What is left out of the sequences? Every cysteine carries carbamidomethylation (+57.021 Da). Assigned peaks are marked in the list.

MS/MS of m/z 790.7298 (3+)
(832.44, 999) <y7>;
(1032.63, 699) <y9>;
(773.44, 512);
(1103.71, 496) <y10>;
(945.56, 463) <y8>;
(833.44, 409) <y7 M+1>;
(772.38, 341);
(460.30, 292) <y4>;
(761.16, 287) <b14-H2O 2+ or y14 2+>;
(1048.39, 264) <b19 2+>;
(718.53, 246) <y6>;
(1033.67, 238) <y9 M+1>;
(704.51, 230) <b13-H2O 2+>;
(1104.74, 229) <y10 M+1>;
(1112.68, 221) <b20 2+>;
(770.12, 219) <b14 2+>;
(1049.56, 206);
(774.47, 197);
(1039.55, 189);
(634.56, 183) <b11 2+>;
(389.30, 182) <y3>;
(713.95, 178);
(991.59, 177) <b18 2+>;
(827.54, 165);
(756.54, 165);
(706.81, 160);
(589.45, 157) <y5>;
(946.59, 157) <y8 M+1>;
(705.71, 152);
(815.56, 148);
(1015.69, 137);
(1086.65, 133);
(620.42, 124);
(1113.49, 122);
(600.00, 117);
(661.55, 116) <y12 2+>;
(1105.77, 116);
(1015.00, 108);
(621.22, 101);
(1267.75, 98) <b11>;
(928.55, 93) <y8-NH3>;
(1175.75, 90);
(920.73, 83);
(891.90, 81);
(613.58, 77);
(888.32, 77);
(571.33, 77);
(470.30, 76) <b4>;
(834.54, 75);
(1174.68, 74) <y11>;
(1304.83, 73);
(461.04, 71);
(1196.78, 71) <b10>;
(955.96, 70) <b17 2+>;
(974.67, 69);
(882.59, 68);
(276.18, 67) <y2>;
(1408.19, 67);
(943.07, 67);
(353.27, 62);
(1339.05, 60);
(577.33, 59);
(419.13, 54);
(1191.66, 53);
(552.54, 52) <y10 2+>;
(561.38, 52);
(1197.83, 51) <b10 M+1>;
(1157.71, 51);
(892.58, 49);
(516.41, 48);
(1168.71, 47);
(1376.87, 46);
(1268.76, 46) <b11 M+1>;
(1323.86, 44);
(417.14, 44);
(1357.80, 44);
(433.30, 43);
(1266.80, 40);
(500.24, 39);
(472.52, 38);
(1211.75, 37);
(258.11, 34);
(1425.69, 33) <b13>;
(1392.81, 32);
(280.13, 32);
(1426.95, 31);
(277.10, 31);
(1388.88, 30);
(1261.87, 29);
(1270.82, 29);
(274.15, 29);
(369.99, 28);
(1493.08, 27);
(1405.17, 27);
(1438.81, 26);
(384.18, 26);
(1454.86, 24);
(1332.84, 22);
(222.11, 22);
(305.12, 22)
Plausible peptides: {"VKEITDYAEFAASINEEALEK": "99%"}
Mods: none
Formula: C105H164N24O38
Precursor mass error: +1.6 ppm
Bonds covered: 13 of 20
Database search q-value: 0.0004
Protein match: Uncharacterized protein (D5086_025804, A0ACC4B060)
Measured neutral mass: 2369.168 Da

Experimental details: Organism of origin: Populus tremula x Populus alba. Experimental condition: strain: INRA 717-1B4; material: leaf; extract: chitin bead affinity pull-down, SDS-PAGE gel slice in-gel tryptic digest. Proteins were proteolysed with trypsin. The measurements were made on LTQ Orbitrap Velos. Expect fragment mass errors of up to 0.5 m/z.